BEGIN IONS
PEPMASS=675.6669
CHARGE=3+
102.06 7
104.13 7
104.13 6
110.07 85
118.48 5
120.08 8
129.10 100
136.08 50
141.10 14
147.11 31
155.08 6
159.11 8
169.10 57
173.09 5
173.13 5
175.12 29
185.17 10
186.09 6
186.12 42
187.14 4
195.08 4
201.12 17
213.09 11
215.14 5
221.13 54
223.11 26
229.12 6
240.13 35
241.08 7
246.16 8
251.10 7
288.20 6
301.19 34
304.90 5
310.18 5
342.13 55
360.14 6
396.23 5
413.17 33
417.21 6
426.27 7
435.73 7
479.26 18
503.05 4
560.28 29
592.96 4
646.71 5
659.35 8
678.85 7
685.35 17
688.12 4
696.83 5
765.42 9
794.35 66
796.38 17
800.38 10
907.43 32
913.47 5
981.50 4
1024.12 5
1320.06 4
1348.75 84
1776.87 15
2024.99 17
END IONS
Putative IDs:
1. TFK(cam)TVFAEHISDEC(cam)KR	unlikely
Neutral mass: 2023.979 Da
Annotation: 102.06 is imm(E); 110.07 is imm(H); 120.08 is imm(F); 175.12 is y1; 221.13 is a2; 417.21 is b3-NH3; 592.96 is y14+++; 794.35 is y6; 796.38 is y13++; 907.43 is y7; 981.50 is b8; 1776.87 is y14; 2024.99 is precursor

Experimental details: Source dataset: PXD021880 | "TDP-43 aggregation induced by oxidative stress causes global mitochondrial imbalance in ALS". The sample material stems from Mus musculus. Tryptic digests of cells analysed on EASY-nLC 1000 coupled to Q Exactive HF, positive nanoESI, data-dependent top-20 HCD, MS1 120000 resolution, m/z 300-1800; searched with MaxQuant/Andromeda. Proteins were digested with trypsin. Note that the instrument was Q Exactive HF. The software merged each recognised isotope cluster into one peak at charge 1.